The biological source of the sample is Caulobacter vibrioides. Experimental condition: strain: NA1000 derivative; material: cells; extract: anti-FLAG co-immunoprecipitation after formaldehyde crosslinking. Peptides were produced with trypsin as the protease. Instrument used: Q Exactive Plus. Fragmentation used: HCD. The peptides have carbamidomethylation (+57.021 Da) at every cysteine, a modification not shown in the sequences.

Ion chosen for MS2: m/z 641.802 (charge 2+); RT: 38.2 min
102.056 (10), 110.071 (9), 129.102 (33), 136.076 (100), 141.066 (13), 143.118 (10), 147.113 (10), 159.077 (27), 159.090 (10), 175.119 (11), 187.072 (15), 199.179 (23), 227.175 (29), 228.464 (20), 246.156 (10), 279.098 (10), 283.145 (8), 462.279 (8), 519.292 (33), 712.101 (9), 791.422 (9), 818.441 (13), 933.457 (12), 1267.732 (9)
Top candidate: GEYDADLGPFAK
Conf.: near certain
Not ruled out: nothing close
Mods: none; Monoisotopic mass: 1281.5877 Da; Intensity explained: 59%; Source protein: TonB-dependent receptor (CCNA_00214, A0A0H3C421); Protein positions: 312-323; Protein's organism: Caulobacter vibrioides; Order taken from the database: G1-E2, A5-L7, G8-A11
Marked peaks: 102.056 (imm. E), 129.102 (y1-H2O), 136.076 (imm. Y), 147.113 (y1), 159.077 (a2), 187.072 (b2), 279.098 (YD internal), 519.292 (y5), 818.441 (y8), 933.457 (y9)